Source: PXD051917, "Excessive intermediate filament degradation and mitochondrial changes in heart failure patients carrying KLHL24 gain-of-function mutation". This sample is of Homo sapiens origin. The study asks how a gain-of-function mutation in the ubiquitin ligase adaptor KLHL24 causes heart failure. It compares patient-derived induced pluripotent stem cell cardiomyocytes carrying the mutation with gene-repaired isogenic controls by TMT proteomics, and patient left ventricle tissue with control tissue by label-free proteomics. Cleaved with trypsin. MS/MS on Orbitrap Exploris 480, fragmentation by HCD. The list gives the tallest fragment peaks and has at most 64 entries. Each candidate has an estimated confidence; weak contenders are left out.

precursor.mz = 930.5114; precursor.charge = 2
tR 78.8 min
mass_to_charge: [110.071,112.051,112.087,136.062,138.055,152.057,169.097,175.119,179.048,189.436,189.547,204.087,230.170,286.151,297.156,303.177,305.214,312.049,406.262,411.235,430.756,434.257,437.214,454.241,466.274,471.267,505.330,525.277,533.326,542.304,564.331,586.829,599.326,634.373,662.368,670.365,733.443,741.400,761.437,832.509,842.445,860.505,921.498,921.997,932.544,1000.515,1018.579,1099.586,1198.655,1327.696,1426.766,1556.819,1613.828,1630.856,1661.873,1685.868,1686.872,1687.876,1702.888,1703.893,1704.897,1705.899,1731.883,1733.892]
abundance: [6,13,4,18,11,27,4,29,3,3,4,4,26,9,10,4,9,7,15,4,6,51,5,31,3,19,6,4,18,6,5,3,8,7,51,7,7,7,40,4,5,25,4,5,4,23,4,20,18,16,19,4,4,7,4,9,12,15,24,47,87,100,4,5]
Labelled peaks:
| m/z | ion |
|---|---|
| 112.09 | imm. R-NH3 |
| 169.10 | internal-AP |
| 175.12 | y1 |
| 286.15 | y2-NH3 |
| 297.16 | internal-PAQ |
| 303.18 | y2 |
| 305.21 | whole tag |
| 406.26 | a1 |
| 434.26 | b1 |
| 454.24 | y4-NH3 |
| 471.27 | y4 |
| 505.33 | a2 |
| 525.28 | y5-NH3 |
| 533.33 | b2 |
| 542.30 | y5 |
| 599.33 | y6 |
| 634.37 | a3 |
| 662.37 | b3 |
| 670.37 | y7 |
| 733.44 | a4 |
| 741.40 | y8 |
| 761.44 | b4 |
| 832.51 | a5 |
| 842.45 | y9 |
| 860.51 | b5 |
| 921.50 | precursor-H2O²⁺ |
| 922.00 | precursor-NH3²⁺ |
| 1000.52 | y11 |
| 1018.58 | b7 |
| 1099.59 | y12 |
| 1198.66 | y13 |
| 1327.70 | y14 |
| 1426.77 | y15 |
Likeliest peptide: [TMTpro]-EVEVVASTAAGAPAQR, probability 99%
PTMs: a TMTpro tag on the N-terminus | Calculated mass: 1859.0073 Da | Precursor mass error: +0.5 ppm | Backbone bonds with an ion: 13 of 15 | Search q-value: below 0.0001 | Neutral mass: 1859.008 Da